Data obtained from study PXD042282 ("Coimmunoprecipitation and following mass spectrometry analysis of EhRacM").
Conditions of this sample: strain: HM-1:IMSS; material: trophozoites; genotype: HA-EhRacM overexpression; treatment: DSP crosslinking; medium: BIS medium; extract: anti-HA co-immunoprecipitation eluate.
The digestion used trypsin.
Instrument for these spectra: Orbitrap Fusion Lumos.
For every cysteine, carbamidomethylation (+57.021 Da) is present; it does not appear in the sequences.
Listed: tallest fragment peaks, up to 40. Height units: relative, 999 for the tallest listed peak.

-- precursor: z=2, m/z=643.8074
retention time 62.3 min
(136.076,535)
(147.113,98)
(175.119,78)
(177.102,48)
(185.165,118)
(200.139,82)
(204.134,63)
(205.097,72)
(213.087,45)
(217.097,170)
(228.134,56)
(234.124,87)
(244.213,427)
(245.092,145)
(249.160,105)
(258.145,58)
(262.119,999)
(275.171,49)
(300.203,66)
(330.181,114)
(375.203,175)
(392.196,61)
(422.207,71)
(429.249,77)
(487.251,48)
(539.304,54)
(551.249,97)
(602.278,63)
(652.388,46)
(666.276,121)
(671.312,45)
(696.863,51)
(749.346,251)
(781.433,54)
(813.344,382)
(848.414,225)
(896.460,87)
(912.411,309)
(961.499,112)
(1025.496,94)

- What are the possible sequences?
    FNIVFDEM(+15.99)QK	99%

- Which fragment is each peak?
  262.119: b2 | 813.344: y6 | 912.411: y7 | 749.346: y6-CH4SO | 848.414: y7-CH4SO | 375.203: b3 | 245.092: b2-NH3 | 666.276: y5 | 961.499: y8-CH4SO | 147.113: y1 | 551.249: y4 | 1025.496: y8 | 234.124: a2 | 200.139: int. NI-CO | 422.207: y3 | 602.278: y5-CH4SO | 258.145: y2-NH3 | 228.134: int. NI | 275.171: y2 | 487.251: y4-CH4SO
Likely interfering peptide: FGEFDPENHADGCSLDELNIHR, charge 4, m/z 643.79; its peaks: 175.119: y1 | 205.097: b2 | 539.304: y4 | 652.388: y5 | 781.433: y6 | 896.460: y7